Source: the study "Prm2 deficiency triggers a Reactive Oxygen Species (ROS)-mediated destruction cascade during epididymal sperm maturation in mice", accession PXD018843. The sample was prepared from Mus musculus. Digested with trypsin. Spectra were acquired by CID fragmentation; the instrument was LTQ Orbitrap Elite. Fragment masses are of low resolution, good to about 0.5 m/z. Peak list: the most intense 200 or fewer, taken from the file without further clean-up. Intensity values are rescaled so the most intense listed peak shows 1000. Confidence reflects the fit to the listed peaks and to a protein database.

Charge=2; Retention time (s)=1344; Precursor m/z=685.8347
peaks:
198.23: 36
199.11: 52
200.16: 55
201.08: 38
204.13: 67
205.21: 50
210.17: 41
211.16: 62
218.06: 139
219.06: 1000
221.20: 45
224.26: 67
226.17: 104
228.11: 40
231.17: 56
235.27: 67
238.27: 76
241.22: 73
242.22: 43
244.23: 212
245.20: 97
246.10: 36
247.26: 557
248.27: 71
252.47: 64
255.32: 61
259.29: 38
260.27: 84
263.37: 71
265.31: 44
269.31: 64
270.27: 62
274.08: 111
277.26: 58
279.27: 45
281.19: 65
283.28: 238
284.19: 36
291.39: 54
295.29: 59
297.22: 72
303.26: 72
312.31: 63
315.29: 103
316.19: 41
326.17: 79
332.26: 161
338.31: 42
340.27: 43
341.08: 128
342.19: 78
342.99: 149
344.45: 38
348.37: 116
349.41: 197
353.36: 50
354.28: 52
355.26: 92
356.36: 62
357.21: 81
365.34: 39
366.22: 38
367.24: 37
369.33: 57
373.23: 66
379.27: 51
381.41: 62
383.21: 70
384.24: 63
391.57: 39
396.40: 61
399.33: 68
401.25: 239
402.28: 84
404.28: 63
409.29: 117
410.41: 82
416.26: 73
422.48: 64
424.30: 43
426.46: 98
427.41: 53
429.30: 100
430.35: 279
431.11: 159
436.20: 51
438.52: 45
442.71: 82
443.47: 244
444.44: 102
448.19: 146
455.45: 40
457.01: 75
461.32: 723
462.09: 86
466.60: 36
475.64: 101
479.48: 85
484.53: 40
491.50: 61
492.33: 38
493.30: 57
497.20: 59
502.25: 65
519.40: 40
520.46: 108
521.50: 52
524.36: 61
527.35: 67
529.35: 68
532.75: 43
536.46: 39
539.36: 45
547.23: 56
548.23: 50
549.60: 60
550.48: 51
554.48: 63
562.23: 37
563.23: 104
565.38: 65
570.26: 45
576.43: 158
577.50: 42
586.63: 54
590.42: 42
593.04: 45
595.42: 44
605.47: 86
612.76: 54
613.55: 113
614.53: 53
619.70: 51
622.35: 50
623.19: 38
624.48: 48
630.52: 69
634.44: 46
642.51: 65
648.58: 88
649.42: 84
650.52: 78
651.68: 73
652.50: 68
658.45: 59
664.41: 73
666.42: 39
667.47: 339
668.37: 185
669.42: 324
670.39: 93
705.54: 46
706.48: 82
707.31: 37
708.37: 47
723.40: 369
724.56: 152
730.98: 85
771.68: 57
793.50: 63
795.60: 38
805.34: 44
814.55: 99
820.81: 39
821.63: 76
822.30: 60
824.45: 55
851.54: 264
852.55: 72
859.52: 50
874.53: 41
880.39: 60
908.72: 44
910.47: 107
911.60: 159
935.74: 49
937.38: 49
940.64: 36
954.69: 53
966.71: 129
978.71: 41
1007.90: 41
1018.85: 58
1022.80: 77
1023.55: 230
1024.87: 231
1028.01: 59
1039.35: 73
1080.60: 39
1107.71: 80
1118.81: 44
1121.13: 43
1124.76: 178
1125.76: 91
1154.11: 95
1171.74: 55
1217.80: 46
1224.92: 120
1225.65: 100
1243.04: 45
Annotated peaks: 332.26 y3, 461.32 y4, 576.43 y5, 723.40 y6, 851.54 y7, 426.46 y7++, 1023.55 y9, 247.26 b2, 348.37 b3, 910.47 b8, 219.06 a2, 520.46 b5 or b9++, 577.50 y5 isotope, 724.56 y6 isotope, 852.55 y7 isotope
Putative peptide: FVTGDKFDENAK
Reliability: firm
Modifications: none | Formula: C61H91N15O21 | Mass error: +2.5 ppm | Matched intensity: 23% | Bond coverage: 7 of 11 | Organism: Mus musculus